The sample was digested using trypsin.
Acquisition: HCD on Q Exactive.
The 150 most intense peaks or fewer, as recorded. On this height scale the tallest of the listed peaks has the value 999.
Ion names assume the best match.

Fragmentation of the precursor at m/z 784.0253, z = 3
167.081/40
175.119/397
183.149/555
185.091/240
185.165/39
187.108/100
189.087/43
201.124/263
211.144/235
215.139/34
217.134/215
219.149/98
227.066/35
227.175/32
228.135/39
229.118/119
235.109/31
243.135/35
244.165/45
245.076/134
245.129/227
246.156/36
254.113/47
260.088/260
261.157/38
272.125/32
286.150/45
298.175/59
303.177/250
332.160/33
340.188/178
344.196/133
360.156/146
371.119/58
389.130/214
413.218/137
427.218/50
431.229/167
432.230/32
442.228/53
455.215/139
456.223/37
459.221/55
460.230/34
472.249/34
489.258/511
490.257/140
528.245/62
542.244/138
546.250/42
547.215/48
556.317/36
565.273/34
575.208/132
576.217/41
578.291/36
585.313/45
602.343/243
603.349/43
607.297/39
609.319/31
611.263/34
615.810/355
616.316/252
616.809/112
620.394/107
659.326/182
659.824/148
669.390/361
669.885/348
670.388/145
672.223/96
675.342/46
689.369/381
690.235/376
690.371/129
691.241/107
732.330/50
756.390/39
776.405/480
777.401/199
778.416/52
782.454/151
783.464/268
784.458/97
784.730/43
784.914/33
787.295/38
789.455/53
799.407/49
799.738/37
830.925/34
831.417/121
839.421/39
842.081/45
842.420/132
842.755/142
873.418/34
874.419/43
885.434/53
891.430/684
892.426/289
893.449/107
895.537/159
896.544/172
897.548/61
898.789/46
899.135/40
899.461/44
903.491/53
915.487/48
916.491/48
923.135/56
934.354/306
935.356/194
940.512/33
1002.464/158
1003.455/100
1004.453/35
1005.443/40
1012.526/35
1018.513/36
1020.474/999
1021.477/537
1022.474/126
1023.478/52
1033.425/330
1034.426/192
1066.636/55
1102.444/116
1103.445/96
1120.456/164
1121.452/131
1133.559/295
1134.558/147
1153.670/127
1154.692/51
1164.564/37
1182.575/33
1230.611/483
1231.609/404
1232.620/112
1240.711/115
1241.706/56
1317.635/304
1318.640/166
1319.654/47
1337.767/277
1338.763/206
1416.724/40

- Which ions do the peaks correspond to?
  1020.474 y8, 891.430 y7, 183.149 PI-28 internal, 1021.477 y8 isotope, 489.258 y3, 1230.611 y10, 776.405 y6, 1231.609 y10 isotope, 175.119 y1, 689.369 y5, 690.235 b6, 615.810 y10^2+, 1033.425 b9, 934.354 b8, 1317.635 y11, 1133.559 y9, 892.426 y7 isotope, 201.124 SL internal, 260.088 b3, 616.316 y10^2+ isotope, 303.177 y2, 602.343 y4, 185.091 SP internal, 211.144 PI internal, 245.129 y3^2+, 389.130 b4, 935.356 b8 isotope, 1034.426 b9 isotope, 659.326 y11^2+, 340.188 PIE internal, 431.229 PFVS internal, 1318.640 y11 isotope, 1120.456 b10, 1002.464 y8-18, 659.824 y11^2+ isotope, 1134.558 y9 isotope, 360.156 DPF internal, 490.257 y3 isotope, 455.215 PIED internal, 542.244 PIEDS internal, 245.076 DE internal, 344.196 PFV internal, 575.208 b5, 1121.452 b10 isotope, 690.371 y5 isotope, 1022.474 y8 2nd isotope, 1102.444 b10-18, 1232.620 y10 2nd isotope, 691.241 b6 isotope, 187.108 VS internal, 1003.455 y8-17, 1103.445 b10-18 isotope, 672.223 b6-18, 298.175 SPI internal, 371.119 b4-18, 459.221 DPFV internal, 1023.478 y8 3rd isotope, 427.218 SPIE internal, 547.215 a5, 1319.654 y11 2nd isotope, 585.313 y4-17, 286.150 y2-17, 603.349 y4 isotope, 576.217 b5 isotope, 1416.724 y12, 167.081 SP-18 internal, 607.297 y10-17^2+, 787.295 b7, 456.223 PIED internal isotope, 1004.453 y8-17 isotope, 227.066 DE-18 internal, 243.135 IE internal, 830.925 y14^2+, 215.139 IE-28 internal, 873.418 y7-18, 432.230 PFVS internal isotope

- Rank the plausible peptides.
  - SGDEWDPFVSPIEDSSLWQR [very high, 99%]

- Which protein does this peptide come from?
  Aladin seven-bladed propeller domain-containing protein (NEMVEDRAFT_v1g183365, A7RYA9), residues 65 to 84.

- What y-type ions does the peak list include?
  y1, y2, y3, y4, y5, y6, y7, y8, y9, y10, y11, y12 and y14.

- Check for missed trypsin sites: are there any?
  No missed cleavages.